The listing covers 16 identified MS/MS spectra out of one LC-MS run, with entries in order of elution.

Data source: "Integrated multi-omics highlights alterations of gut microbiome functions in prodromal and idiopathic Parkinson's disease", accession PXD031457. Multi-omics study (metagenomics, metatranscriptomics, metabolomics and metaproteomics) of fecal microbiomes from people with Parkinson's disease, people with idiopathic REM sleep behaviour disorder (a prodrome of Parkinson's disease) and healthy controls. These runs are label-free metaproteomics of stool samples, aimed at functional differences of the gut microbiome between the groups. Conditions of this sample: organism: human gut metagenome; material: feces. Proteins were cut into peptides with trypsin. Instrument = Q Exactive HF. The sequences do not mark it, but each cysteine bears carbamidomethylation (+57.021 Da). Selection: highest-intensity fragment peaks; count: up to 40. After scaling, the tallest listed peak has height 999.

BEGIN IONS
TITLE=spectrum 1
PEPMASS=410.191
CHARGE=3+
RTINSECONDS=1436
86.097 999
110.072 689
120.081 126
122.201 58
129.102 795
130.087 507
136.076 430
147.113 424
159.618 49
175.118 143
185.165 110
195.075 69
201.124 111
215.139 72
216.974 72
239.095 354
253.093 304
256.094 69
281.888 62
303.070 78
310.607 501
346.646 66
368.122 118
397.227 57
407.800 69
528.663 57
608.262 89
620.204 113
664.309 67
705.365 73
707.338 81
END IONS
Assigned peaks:
147.11 y1
253.09 b2
368.12 b3
620.20 b5
310.61 b5^2+
129.10 y1-H2O
130.09 y1-NH3
201.12 int(TV)
110.07 Imm-H
136.08 Imm-Y
Ranking: {"HDDHDVYTVK": "good, 90%"}
Mods: none
Intensity explained: 59%
Bond coverage: 4 of 9

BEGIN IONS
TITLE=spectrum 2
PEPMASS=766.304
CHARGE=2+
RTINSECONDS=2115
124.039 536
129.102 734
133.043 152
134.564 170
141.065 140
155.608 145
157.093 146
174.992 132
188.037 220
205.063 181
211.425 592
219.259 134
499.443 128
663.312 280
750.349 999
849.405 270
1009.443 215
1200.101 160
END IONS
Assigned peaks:
663.31 y6
750.35 y7
849.41 y8
1009.44 y9
205.06 b2
129.10 y1-H2O
141.07 b2-CH4SO
133.04 Imm-C(cam)
Ranking: {"GM[+15.9949]GTCCVSGCGEIK": "good, 90%"}
Mods: oxidation on M2
Intensity explained: 56%
Bond coverage: 5 of 13

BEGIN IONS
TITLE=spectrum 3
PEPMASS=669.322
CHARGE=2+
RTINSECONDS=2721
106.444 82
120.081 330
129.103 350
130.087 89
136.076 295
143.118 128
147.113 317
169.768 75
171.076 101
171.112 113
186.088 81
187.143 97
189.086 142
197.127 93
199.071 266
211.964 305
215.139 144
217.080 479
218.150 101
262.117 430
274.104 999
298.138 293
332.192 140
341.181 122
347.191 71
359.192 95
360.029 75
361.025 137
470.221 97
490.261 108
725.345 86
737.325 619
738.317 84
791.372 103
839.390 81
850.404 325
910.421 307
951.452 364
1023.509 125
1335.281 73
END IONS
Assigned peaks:
147.11 y1
218.15 y2
332.19 y3
490.26 y5
737.33 y7
850.40 y8
951.45 y9
217.08 b2
274.10 b3
129.10 y1-H2O
130.09 y1-NH3
199.07 b2-H2O
470.22 b5-H2O
189.09 a2
143.12 int(GL-CO)
171.11 int(GL)
186.09 int(AN)
187.14 int(LT-CO)
197.13 int(LT-H2O)
215.14 int(LT)
Ranking: {"TDGLTISCSANAK": "firm, 99%"}
Mods: only the fixed ones
Intensity explained: 61%
Bond coverage: 9 of 12

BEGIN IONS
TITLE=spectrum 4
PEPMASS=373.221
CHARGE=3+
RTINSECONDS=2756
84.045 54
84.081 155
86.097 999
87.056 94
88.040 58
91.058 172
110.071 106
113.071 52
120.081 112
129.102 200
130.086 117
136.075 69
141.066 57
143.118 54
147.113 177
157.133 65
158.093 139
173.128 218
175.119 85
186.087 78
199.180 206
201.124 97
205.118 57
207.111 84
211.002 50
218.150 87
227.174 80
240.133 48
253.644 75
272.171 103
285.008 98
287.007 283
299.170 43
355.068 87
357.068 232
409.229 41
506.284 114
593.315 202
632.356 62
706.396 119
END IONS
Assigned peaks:
175.12 y1
272.17 y2
409.23 y3
205.12 y3^2+
506.28 y4
253.64 y4^2+
593.32 y5
706.40 y6
186.09 b2
299.17 b3
87.06 a1
158.09 a2
173.13 int(IS-CO)
199.18 int(II-CO)
201.12 int(IS)
227.17 int(II)
86.10 Imm-L/I
110.07 Imm-H
Ranking: {"NAIIISPHPR": "firm, 99%"}
Mods: none
Intensity explained: 55%
Bond coverage: 8 of 9

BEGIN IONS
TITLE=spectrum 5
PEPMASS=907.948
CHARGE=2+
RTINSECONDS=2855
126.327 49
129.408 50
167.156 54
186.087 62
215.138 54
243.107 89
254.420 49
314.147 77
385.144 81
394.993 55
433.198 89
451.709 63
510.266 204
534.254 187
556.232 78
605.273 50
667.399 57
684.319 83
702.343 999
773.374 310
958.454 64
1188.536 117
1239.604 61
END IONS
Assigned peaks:
433.20 y4
534.25 y5
702.34 y7
773.37 y8
958.45 y10
1188.54 y12
243.11 b3
314.15 b4
684.32 y7-H2O
510.27 b6-H2O
186.09 int(AN)
215.14 int(TL)
556.23 int(PATGND)
Ranking: {"GANATLVTENAAPATGNDK": "good, 90%"}
Mods: none
Intensity explained: 81%
Bond coverage: 8 of 18

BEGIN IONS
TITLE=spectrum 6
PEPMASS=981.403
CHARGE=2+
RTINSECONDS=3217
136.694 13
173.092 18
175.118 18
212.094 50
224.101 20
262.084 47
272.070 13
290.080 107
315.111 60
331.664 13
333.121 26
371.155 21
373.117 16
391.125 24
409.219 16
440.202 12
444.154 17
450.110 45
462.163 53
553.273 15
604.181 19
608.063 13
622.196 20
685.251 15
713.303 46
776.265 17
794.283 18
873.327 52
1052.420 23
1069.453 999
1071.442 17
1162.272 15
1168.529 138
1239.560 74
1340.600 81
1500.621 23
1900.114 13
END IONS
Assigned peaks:
175.12 y1
409.22 y3
553.27 y5
713.30 y6
873.33 y7
1069.45 y9
1168.53 y10
1239.56 y11
1340.60 y12
1500.62 y13
173.09 b2
333.12 b3
462.16 b4
622.20 b5
794.28 b7
1052.42 y9-NH3
315.11 b3-H2O
444.15 b4-H2O
604.18 b5-H2O
776.27 b7-H2O
1071.44 b10-H2O
262.08 int(TC)
272.07 int(CE-H2O)
290.08 int(CE)
373.12 int(TCE-H2O)
391.13 int(TCE)
450.11 int(CEC)
Ranking: {"ATCECTAVPVCCGSAYR": "firm, 99%"}
Mods: only the fixed ones
Intensity explained: 92%
Bond coverage: 12 of 16

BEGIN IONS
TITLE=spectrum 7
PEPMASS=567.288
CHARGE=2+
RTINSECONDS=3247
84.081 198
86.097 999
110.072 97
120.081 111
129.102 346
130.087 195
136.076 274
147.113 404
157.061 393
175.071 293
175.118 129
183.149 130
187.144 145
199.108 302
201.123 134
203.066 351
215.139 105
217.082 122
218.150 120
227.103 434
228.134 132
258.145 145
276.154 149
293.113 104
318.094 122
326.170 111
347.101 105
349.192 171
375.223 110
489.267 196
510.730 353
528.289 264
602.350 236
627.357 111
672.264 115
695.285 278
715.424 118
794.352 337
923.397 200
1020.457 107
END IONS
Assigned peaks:
147.11 y1
276.15 y2
375.22 y3
489.27 y4
602.35 y5
203.07 b2
318.09 b3
129.10 y1-H2O
130.09 y1-NH3
258.15 y2-H2O
175.07 a2
84.08 Imm-K-NH3
86.10 Imm-L/I
Ranking: {"SDDTLLNVEK": "firm, 99%"}
Mods: none
Intensity explained: 43%
Bond coverage: 7 of 9
Likely co-fragmented peptide: IPEVCADMAK [z=2] - y2 218.15, y3 349.19, y6 695.29, y7 794.35, y8 923.40

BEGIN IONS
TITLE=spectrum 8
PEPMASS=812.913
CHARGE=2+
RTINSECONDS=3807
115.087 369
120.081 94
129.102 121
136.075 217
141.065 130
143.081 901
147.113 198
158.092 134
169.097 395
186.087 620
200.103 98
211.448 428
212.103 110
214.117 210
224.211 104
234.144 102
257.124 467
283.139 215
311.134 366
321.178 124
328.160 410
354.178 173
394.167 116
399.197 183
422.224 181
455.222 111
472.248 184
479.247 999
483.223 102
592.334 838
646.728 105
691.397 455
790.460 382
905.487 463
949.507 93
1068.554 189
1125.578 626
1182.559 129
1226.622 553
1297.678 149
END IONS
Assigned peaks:
147.11 y1
234.14 y2
321.18 y3
422.22 y4
479.25 y5
592.33 y6
691.40 y7
790.46 y8
905.49 y9
1068.55 y10
1125.58 y11
1226.62 y12
1297.68 y13
143.08 b2
214.12 b3
328.16 b4
399.20 b5
129.10 y1-H2O
311.13 b4-NH3
483.22 b6-NH3
115.09 a2
158.09 int(AN-CO)
186.09 int(AN)
257.12 int(AAN)
136.08 Imm-Y
Ranking: {"AAANATGYDVVLGTSSK": "firm, 99%"}
Mods: none
Intensity explained: 79%
Bond coverage: 15 of 16

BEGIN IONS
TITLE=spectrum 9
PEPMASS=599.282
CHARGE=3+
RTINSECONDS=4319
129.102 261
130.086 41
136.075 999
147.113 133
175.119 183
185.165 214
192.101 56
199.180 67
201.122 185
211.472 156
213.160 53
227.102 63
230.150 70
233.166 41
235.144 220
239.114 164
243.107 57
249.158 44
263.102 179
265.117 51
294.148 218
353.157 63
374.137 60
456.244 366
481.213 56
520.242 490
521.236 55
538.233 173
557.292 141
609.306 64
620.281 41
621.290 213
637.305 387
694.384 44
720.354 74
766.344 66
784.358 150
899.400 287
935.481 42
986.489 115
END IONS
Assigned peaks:
147.11 y1
294.15 y2
520.24 y4
621.29 y5
239.11 b2
353.16 b3
481.21 b4
538.23 b5
637.31 b6
899.40 b8
129.10 y1-H2O
130.09 y1-NH3
230.15 y2-CH4SO
456.24 y4-CH4SO
557.29 y5-CH4SO
720.35 y6-CH4SO
766.34 y6-H2O
620.28 b6-NH3
609.31 a6
227.10 int(PE)
243.11 int(NQ)
263.10 int(FD)
265.12 int(YT)
374.14 int(PEM[+15.9949])
136.08 Imm-Y
Ranking: {"THNQGVFDIYTPEM[+15.9949]K": "firm, 99%"}
Mods: oxidation on M14
Intensity explained: 74%
Bond coverage: 10 of 14

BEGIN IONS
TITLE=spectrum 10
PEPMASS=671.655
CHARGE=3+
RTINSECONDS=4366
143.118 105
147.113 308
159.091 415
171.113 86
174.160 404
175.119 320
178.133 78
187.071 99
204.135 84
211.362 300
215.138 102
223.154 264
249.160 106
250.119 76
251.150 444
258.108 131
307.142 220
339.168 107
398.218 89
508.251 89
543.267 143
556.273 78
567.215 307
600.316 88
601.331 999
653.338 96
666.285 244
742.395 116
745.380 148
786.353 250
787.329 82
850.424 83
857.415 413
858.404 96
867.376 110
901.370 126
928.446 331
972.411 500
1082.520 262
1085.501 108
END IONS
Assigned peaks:
147.11 y1
307.14 y2
543.27 y4
786.35 y6
901.37 y7
972.41 y8
1085.50 y9
251.15 b2
398.22 b3
600.32 b5
742.40 b7
857.42 b8
928.45 b9
653.34 b6-H2O
223.15 a2
187.07 int(AD)
258.11 int(AAD)
Ranking: {"HLFTTAADAIADNEHVCK": "firm, 99%"}
Mods: only the fixed ones
Intensity explained: 44%
Bond coverage: 12 of 17

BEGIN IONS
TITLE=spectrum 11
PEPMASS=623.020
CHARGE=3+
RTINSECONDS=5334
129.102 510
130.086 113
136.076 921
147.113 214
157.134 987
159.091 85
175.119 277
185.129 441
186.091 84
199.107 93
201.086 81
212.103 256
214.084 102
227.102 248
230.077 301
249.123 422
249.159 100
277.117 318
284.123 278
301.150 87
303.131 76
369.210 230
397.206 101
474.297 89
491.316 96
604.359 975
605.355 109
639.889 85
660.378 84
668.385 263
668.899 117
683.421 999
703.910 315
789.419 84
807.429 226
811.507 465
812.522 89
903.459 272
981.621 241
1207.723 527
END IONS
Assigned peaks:
175.12 y1
683.42 y7
811.51 y8
981.62 y10
491.32 y10^2+
1207.72 y12
604.36 y12^2+
639.89 y13^2+
668.39 y14^2+
703.91 y15^2+
185.13 b2
157.13 a2
199.11 int(PE-CO)
201.09 int(EA)
227.10 int(PE)
249.12 int(FE-CO)
277.12 int(FE)
284.12 int(PEG)
397.21 int(PEGI)
Ranking: {"AIFEAGAPEGIKPIGLGAR": "firm, 99%"}
Mods: none
Intensity explained: 63%
Bond coverage: 9 of 18

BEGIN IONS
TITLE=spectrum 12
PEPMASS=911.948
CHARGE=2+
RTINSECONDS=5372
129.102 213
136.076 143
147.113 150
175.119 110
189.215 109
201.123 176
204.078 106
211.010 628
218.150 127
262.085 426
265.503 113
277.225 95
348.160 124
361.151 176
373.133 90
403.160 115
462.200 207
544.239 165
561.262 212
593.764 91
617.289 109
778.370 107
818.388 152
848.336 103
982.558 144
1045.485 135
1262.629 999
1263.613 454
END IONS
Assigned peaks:
147.11 y1
218.15 y2
818.39 y8
1262.63 y12
201.12 b2
348.16 b3
462.20 b4
561.26 b5
129.10 y1-H2O
544.24 b5-NH3
1045.49 b10-NH3
262.09 int(M[+15.9949]N)
361.15 int(M[+15.9949]NV)
373.13 int(GDAE)
617.29 int(PFVTGD)
Ranking: {"SLM[+15.9949]NVPFVTGDAELDAK": "good, 90%"}
Mods: oxidation on M3
Intensity explained: 60%
Bond coverage: 7 of 16

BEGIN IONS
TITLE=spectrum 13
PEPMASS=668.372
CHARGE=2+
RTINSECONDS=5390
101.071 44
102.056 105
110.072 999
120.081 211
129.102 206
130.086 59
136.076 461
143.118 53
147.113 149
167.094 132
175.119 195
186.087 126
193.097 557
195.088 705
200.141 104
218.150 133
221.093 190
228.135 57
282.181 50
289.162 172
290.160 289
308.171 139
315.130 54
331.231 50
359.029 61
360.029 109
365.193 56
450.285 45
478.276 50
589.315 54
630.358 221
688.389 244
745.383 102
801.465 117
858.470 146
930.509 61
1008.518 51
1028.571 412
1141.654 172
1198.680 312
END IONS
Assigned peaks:
175.12 y1
289.16 y2
630.36 y5
745.38 y6
858.47 y7
1028.57 y9
1141.65 y10
1198.68 y11
195.09 b2
308.17 b3
365.19 b4
478.28 b5
290.16 b3-H2O
801.47 b8-H2O
167.09 a2
450.29 a5
228.14 int(GIG)
102.06 Imm-E
110.07 Imm-H
Ranking: {"HGIGIIDIVENR": "firm, 99%"}
Mods: none
Intensity explained: 59%
Bond coverage: 9 of 11

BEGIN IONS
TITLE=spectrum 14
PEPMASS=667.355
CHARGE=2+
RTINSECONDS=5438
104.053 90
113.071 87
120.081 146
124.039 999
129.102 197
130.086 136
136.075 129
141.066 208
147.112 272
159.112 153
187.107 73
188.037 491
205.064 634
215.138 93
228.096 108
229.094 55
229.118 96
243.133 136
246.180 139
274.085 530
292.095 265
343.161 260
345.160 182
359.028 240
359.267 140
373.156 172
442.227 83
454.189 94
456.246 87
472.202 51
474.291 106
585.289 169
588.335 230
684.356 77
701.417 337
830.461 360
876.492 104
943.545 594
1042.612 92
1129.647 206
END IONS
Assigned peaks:
147.11 y1
246.18 y2
359.27 y3
474.29 y4
588.34 y5
701.42 y6
830.46 y7
943.55 y8
1042.61 y9
1129.65 y10
205.06 b2
292.10 b3
129.10 y1-H2O
130.09 y1-NH3
141.07 b2-CH4SO
228.10 b3-CH4SO
274.09 b3-H2O
373.16 b4-H2O
159.11 int(SV-CO)
187.11 int(SV)
215.14 int(LE-CO)
229.12 int(DL)
243.13 int(LE)
343.16 int(LND)
442.23 int(NDLV)
456.25 int(LNDL)
472.20 int(ELND)
104.05 Imm-M
Ranking: {"GM[+15.9949]SVLELNDLVK": "firm, 99%"}
Mods: oxidation on M2
Intensity explained: 68%
Bond coverage: 10 of 11

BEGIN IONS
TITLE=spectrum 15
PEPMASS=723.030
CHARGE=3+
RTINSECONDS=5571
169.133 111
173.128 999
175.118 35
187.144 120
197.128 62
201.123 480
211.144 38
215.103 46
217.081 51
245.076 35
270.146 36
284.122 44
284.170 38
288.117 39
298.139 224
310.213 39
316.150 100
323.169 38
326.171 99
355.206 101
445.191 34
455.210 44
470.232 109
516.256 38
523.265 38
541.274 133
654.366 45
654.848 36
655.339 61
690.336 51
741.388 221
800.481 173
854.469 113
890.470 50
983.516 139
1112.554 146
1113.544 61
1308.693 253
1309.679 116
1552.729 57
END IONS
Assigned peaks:
284.17 y2
355.21 y3
470.23 y4
541.27 y5
654.37 y6
741.39 y7
854.47 y8
983.52 y9
1112.55 y10
1308.69 y12
654.85 y12^2+
1552.73 y14
201.12 b2
523.27 y5-H2O
173.13 a2
169.13 int(PV-CO)
197.13 int(PV)
215.10 int(VD)
217.08 int(DT)
245.08 int(ED)
298.14 int(VDT-H2O)
316.15 int(VDT)
326.17 int(PVE)
445.19 int(DTVE)
455.21 int(PVEE)
Ranking: {"TVVDTVEDPVEEISLADAHK": "firm, 98%"}
Mods: none
Intensity explained: 80%
Bond coverage: 12 of 19

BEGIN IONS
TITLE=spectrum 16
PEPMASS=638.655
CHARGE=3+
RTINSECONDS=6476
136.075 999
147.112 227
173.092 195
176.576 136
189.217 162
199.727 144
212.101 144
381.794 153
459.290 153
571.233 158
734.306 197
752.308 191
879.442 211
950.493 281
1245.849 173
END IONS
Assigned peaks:
147.11 y1
459.29 y4
950.49 y8
752.31 b7
734.31 b7-H2O
173.09 int(TA)
136.08 Imm-Y
Ranking: {"YTGTAEEIVAEYQQALK": "good, 90%"}
Mods: none
Intensity explained: 64%
Bond coverage: 4 of 16